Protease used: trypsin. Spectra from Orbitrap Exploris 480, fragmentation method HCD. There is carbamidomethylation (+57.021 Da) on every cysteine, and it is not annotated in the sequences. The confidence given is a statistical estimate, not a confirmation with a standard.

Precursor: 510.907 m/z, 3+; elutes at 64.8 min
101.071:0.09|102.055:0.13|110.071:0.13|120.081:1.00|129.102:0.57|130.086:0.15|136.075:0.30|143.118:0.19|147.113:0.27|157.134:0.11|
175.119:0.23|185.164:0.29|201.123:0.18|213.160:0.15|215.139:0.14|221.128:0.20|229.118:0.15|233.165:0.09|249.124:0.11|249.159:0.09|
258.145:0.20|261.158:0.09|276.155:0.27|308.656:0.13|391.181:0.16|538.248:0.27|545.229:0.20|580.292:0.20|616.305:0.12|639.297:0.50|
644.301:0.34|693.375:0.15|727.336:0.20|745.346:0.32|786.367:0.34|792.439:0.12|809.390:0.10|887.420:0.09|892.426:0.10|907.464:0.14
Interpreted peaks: y1 at 147.113 | y2 at 276.155 | y3 at 391.181 | y4 at 538.248 | y5 at 639.297 | y6 at 786.367 | y7 at 887.420 | b5 at 545.229 | b6 at 644.301 | b7 at 745.346 | b8 at 892.426 | y1-H2O at 129.102 | y1-NH3 at 130.086 | y2-H2O at 258.145 | b7-H2O at 727.336 | a6 at 616.305 | internal VT at 201.123 | internal TF-CO at 221.128 | internal TF at 249.124 | imm(E) at 102.055 | imm(F) at 120.081
Call: TGDRDVTFTFDEK - 99%
Theoretical neutral mass: 1529.6998 Da
Order not fixed by the main ion series: T1-D5